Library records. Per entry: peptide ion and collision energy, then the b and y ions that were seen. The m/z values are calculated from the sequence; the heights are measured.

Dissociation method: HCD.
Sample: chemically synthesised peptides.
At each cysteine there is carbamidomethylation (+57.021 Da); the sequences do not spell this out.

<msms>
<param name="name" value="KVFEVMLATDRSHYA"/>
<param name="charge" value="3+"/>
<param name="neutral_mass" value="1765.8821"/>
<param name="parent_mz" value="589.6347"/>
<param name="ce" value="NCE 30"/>
<mz>228.17 253.12 317.16 375.24 390.18 425.20 460.71 504.28 517.26 582.78 603.35 632.31 633.31 689.36 696.83 734.39 748.34 757.89 770.37 819.90 847.47 849.38 918.51 920.42 1033.51 1164.55 1263.61</mz>
<i>19 53 9 4 7 5 13 6 13 25 22 27 14 10 20 28 13 62 100 39 9 51 3 71 38 30 7</i>
<ion>"b2" "y2" "y5^2+" "b3" "y3" "y7^2+" "y8^2+" "b4" "y9^2+" "y10^2+" "b5" "y11^2+" "y5" "b12^2+" "y12^2+" "b6" "y6" "b13^2+" "y13^2+" "y14^2+" "b7" "y7" "b8" "y8" "y9" "y10" "y11"</ion>
</msms>

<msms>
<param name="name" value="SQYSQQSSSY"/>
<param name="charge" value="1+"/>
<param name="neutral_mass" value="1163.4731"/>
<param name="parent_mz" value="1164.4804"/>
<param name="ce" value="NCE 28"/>
<mz>182.08 216.10 269.11 356.15 379.16 443.18 466.19 571.24 594.25 699.29 722.31 786.33 809.34 896.37 949.39 983.41</mz>
<i>2 100 7 4 85 5 34 58 68 24 80 21 48 21 25 15</i>
<ion>"y1" "b2" "y2" "y3" "b3" "y4" "b4" "y5" "b5" "y6" "b6" "y7" "b7" "b8" "y8" "b9"</ion>
</msms>

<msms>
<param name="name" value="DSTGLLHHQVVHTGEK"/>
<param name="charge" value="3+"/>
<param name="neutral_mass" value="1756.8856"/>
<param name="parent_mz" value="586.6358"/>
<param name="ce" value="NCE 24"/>
<mz>147.11 203.07 286.15 304.11 333.18 361.14 385.21 431.21 434.22 449.24 474.22 495.24 517.77 544.78 571.28 586.30 587.30 594.31 642.84 662.84 670.35 699.39 724.36 727.90 741.88 769.42 778.42 806.40 821.94 861.42 897.48 1034.54</mz>
<i>2 10 1 1 1 2 1 1 1 2 3 5 5 4 4 15 100 4 17 1 5 7 2 48 1 6 45 4 2 2 2 1</i>
<ion>"y1" "b2" "y5^2+" "b3" "y3" "b4" "y7^2+" "b8^2+" "y4" "y8^2+" "b5" "b9^2+" "y9^2+" "b10^2+" "y5" "y10^2+" "b6" "b11^2+" "y11^2+" "b12^2+" "y6" "y12^2+" "b7" "y13^2+" "b14^2+" "y7" "y14^2+" "b15^2+" "y15^2+" "b8" "y8" "y9"</ion>
</msms>

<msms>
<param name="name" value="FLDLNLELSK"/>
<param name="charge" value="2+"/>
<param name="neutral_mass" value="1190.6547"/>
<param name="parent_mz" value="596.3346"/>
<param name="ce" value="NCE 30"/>
<mz>147.11 234.14 261.16 347.23 376.19 476.27 489.27 522.80 589.36 603.31 703.40 716.40 816.48 845.44 931.51 1044.59</mz>
<i>5 7 26 10 22 10 1 1 6 1 20 1 18 1 100 15</i>
<ion>"y1" "y2" "b2" "y3" "b3" "y4" "b4" "y9^2+" "y5" "b5" "y6" "b6" "y7" "b7" "y8" "y9"</ion>
</msms>

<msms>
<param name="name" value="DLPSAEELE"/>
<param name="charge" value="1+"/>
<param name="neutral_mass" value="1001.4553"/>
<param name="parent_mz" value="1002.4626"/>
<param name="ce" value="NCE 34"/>
<mz>148.06 229.12 261.14 326.17 390.19 413.20 484.24 519.23 590.27 613.28 677.30 742.33 774.35 855.41 887.44</mz>
<i>31 35 60 31 10 16 25 7 5 36 2 78 100 9 1</i>
<ion>"y1" "b2" "y2" "b3" "y3" "b4" "b5" "y4" "y5" "b6" "y6" "b7" "y7" "b8" "y8"</ion>
</msms>

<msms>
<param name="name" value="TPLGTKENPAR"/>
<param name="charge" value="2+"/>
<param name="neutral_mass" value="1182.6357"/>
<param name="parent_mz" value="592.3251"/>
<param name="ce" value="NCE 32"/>
<mz>175.12 199.11 246.16 312.19 343.21 357.70 369.21 408.22 436.73 457.25 470.26 493.27 541.80 586.29 598.36 714.39 727.40 815.44 841.44 872.46 985.54 1009.53 1082.60</mz>
<i>19 23 1 13 8 3 9 3 20 14 4 36 100 25 3 22 2 20 2 79 36 3 3</i>
<ion>"y1" "b2" "y2" "b3" "y3" "y6^2+" "b4" "y7^2+" "y8^2+" "y4" "b5" "y9^2+" "y10^2+" "y5" "b6" "y6" "b7" "y7" "b8" "y8" "y9" "b10" "y10"</ion>
</msms>

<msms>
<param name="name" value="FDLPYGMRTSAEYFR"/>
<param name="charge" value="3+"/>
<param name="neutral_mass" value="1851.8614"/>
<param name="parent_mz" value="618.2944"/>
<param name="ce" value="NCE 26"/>
<mz>175.12 263.10 376.19 485.25 580.78 609.29 690.82 739.35 795.89 853.40</mz>
<i>1 18 4 1 1 7 13 100 21 12</i>
<ion>"y1" "b2" "b3" "y3" "y9^2+" "y10^2+" "y11^2+" "y12^2+" "y13^2+" "y14^2+"</ion>
</msms>